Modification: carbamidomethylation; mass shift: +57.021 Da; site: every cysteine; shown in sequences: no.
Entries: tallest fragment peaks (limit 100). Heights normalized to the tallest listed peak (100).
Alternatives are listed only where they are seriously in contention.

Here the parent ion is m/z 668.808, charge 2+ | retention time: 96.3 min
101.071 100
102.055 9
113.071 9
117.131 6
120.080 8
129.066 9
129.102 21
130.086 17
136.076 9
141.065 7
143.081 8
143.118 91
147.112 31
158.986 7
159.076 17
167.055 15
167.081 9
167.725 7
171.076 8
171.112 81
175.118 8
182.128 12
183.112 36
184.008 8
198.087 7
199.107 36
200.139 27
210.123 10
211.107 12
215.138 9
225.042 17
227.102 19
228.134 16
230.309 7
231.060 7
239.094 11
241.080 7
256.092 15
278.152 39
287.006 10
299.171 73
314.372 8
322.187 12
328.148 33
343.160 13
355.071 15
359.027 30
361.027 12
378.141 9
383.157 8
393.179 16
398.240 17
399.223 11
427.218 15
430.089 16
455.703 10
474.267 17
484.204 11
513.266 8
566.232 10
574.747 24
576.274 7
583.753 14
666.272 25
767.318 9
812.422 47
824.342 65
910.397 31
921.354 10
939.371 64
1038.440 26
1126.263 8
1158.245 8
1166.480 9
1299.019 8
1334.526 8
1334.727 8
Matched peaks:
y1 +K	147.112
y2 +M	278.152
y3 +D	393.179
y6 +GTD	666.272
y7 +T	767.318
y8 +G	824.342
y9 +N[Deamidated]	939.371
y10 +V	1038.440
y11^2 +Q	583.753
b2 +AV	171.112
b3 +Q	299.171
b4 +V	398.240
b5 +N[Deamidated]	513.266
y1-H2O	129.102
y1-NH3	130.086
y9-H2O	921.354
y11-H2O^2	574.747
a2	143.118
internal GT-H2O	141.065
internal GT	159.076
internal VQ-CO	200.139
internal VQ	228.134
internal DD	231.060
internal QVN[Deamidated]	343.160
imm(Q)	101.071
Peptide candidates:
* AVQVN[Deamidated]GTGTDDMK | 99%
Chemical formula: C53H89N15O23S | Explained intensity: 55% | Backbone bonds with an ion: 9 of 12 | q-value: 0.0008 | From protein: Bm5950, isoform a (Bm5950, A0A0J9XPZ5) | Protein positions: 9-21 | Species: Brugia malayi | Order not fixed by the main ion series: A1-V2, G8-D10

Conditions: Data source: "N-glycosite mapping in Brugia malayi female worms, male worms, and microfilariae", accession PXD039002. Sample organism: Brugia malayi. Cleaved with trypsin. MS/MS acquired on Q Exactive.